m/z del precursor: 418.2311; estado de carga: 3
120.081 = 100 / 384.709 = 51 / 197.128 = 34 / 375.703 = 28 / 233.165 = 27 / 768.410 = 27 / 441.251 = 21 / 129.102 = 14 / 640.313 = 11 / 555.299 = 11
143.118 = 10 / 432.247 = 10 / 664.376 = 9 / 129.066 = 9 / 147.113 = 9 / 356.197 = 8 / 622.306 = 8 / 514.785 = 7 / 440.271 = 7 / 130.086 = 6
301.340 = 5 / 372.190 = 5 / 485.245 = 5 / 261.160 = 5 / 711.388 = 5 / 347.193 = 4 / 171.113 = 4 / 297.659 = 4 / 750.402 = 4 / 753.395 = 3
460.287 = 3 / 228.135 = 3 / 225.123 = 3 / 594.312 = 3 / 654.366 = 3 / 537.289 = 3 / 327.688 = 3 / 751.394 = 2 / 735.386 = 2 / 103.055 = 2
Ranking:
#1 [Gln->pyro-Glu]-QIFLGGVDRHK	very high, 99%
Mods: cyclisation to pyroglutamate on the N-terminus | Monoisotopic mass: 1251.6724 Da | Precursor mass error: -0.7 ppm | Share of listed intensity explained: 86% | Species: Mus musculus | Observed mass: 1251.671 Da | Order not fixed by the main ion series: Q1-I2, R9-H10
Marked peaks: 120.081 (imm F), 129.102 (y1-H2O+), 130.086 (y1-NH3+), 143.118 (LG-CO internal), 147.113 (y1+), 171.113 (LG internal), 197.128 (a2+), 225.123 (b2+), 228.135 (LGG internal), 233.165 (IF-CO internal), 261.160 (IF internal), 327.688 (y5++), 347.193 (y6-H2O++), 356.197 (y6++), 372.190 (b3+), 375.703 (y7-H2O++), 384.709 (y7++), 432.247 (y8-H2O++), 440.271 (y3+), 441.251 (y8++), 514.785 (y9++), 537.289 (y4-H2O+), 555.299 (y4+), 654.366 (y5+), 711.388 (y6+), 750.402 (y7-H2O+), 768.410 (y7+)

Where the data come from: The sample was taken from Mus musculus. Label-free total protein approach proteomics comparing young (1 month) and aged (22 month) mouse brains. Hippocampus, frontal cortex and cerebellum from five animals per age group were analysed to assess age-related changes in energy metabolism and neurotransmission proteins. Digest: trypsin. Instrument and fragmentation method: Q Exactive HF, HCD.